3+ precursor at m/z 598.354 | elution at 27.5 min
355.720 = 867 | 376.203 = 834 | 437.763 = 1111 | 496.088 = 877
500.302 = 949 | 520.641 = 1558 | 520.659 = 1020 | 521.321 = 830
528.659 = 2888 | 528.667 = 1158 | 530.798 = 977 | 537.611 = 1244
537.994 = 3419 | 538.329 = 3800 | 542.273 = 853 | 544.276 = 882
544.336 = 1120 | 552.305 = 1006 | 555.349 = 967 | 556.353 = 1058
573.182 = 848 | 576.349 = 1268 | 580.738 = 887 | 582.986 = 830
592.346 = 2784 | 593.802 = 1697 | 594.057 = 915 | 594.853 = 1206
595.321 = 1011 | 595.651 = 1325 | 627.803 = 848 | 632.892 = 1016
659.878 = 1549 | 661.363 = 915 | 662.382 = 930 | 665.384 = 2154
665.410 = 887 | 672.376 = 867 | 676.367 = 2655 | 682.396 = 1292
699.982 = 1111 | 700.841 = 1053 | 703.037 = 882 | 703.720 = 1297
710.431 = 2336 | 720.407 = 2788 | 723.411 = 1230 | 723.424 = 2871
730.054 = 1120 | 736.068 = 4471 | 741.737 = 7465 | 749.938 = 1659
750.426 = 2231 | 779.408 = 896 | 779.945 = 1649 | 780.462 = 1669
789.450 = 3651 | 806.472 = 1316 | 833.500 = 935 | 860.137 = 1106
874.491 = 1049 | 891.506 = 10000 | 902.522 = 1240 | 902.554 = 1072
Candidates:
  SFIKEAILPSRQKIY	99%
Molecular formula: C84H137N21O22
Matched intensity: 29%
Bond coverage: 8 of 14
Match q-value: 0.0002
Species: Mus musculus
Neutral mass: 1792.040 Da
Marked peaks: 891.506 y7, 594.853 y10^2+, 723.424 y12^2+, 676.367 b6, 789.450 b7, 902.522 b8, 500.302 b9^2+, 749.938 b13^2+, 806.472 b14^2+, 874.491 y7-NH3, 592.346 prec-H2O^3+, 710.431 internal PSRQKI

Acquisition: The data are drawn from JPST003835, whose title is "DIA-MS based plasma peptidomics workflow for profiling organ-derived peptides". The specimen is from Mus musculus. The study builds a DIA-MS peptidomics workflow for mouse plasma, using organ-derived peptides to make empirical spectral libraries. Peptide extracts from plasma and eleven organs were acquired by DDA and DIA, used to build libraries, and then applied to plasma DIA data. Undigested sample; no protease applied. MS instrument: timsTOF HT.